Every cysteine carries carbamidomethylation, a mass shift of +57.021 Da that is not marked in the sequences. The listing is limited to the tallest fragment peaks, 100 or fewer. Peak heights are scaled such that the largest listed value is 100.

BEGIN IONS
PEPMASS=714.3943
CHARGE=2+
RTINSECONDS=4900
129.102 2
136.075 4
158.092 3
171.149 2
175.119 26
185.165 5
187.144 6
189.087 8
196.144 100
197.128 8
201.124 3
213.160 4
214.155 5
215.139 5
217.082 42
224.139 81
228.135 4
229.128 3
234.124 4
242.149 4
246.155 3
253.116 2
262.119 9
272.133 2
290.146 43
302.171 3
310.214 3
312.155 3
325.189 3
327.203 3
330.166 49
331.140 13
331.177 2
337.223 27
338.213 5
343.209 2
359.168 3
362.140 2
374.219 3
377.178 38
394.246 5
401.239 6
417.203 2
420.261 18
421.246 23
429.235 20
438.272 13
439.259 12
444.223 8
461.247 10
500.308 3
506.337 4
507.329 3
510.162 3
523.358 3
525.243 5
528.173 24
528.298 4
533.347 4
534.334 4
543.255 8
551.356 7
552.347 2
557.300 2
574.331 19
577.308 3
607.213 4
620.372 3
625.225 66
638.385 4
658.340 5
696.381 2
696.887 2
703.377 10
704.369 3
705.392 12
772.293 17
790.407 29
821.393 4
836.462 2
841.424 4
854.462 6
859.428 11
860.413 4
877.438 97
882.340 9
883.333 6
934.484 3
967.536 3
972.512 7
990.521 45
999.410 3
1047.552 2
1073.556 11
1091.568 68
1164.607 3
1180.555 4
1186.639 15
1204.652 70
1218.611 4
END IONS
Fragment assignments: no ion series assigned
ID: unidentified

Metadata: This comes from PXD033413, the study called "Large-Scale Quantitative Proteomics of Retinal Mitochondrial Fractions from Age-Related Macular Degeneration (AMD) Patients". Species of origin: Homo sapiens. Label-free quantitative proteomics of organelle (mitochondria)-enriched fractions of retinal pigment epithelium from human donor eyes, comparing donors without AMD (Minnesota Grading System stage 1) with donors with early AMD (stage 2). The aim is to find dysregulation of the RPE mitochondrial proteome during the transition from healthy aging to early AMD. Conditions of this sample: material: retinal pigment epithelium, organelle-enriched fraction; clinical group: no AMD (Minnesota Grading System stage 1). The protease here was trypsin. The mass spectrometer was Orbitrap Fusion Lumos.